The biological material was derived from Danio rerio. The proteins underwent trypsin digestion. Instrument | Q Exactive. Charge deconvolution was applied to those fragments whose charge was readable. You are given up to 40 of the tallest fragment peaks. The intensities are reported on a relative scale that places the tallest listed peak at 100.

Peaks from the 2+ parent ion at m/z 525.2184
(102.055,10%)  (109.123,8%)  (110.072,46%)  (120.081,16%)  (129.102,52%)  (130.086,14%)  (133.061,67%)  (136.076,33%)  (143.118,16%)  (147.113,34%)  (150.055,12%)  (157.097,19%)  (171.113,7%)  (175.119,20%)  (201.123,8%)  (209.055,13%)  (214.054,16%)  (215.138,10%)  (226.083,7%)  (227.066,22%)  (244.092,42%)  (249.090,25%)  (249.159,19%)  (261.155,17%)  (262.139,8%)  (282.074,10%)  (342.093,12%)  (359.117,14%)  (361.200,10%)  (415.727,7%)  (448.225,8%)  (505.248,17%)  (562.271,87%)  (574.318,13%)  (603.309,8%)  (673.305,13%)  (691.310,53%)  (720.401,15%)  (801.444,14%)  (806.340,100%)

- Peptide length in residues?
  It contains 9 residues.

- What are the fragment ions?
  175.119,y1
361.200,y2
448.225,y3
505.248,y4
562.271,y5
691.310,y6
806.340,y7
244.092,b2
359.117,b3
673.305,y6-H2O
226.083,b2-H2O
227.066,b2-NH3
342.093,b3-NH3
102.055,imm(E)

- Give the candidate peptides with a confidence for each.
  DQDEGGSWR [0.99]